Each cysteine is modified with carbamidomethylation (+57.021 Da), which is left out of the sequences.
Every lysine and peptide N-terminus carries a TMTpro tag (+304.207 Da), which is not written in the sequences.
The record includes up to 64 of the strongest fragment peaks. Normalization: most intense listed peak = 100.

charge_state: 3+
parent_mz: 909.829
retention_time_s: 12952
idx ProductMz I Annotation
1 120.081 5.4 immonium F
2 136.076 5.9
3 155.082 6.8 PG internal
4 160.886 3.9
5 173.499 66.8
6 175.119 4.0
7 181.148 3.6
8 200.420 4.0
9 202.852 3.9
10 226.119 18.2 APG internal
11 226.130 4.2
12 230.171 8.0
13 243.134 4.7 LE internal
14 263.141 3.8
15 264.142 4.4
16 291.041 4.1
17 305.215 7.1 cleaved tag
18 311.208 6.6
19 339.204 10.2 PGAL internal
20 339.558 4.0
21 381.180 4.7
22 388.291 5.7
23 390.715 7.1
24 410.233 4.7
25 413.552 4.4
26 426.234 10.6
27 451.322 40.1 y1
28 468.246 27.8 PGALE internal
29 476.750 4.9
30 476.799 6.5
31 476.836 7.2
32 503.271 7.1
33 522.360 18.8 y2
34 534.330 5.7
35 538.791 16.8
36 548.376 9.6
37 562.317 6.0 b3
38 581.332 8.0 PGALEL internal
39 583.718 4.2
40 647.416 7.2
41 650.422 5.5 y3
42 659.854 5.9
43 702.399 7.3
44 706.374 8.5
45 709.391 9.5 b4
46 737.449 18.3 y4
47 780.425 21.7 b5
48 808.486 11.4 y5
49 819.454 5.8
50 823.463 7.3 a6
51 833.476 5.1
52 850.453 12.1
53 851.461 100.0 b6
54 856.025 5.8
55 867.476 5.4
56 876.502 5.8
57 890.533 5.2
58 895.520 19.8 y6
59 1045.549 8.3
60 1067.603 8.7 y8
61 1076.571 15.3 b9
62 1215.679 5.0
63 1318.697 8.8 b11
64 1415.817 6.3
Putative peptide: AGEFAAPGALELSAATASASQAK, 99%
Modifications: only the fixed ones | Calculated monoisotopic mass: 2726.4736 Da | Bonds covered: 13 of 22 | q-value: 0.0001 | Protein: DDB1- and CUL4-associated factor 10 (Dcaf10, A2AKB9) | Species: Mus musculus | Measured neutral mass: 2726.465 Da | Order not shown by the fragments: A1-E3, P7-A9, L10-E11, L12-A15, T16-A17

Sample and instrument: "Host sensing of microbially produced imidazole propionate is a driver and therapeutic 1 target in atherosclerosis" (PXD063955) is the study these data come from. The sample originates from Mus musculus. Protease used: trypsin. Recorded with HCD fragmentation (instrument: Orbitrap Fusion).